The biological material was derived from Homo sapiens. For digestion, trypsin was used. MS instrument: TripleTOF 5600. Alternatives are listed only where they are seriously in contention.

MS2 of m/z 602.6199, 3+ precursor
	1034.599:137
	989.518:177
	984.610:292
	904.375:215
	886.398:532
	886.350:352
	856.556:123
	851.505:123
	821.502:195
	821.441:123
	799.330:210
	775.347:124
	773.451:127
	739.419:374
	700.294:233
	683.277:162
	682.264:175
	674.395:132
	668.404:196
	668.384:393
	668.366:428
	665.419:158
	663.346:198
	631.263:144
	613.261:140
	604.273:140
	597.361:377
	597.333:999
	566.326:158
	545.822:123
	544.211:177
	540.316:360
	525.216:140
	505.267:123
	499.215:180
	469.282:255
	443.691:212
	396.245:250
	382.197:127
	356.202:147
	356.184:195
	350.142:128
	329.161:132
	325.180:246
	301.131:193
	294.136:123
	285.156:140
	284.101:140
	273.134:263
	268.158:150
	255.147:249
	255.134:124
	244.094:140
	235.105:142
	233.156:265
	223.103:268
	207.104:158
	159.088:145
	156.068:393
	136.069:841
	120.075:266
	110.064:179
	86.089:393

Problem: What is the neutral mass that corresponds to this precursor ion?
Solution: 1804.838 Da, the result of (m/z minus 1.00728) times 3.

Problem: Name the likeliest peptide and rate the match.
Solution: NWQDSSVSYAAGALTVH
P(correct): 0.99

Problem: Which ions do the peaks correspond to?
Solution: 255.15 [y2] | 273.13 [a2] | 284.10 [b2-NH3] | 301.13 [b2] | 469.28 [y4] | 540.32 [y5] | 544.21 [b4] | 597.33 [y6] | 668.37 [y7] | 739.42 [y8] | 799.33 [b7-H2O] | 904.38 [b8] | 989.52 [y10]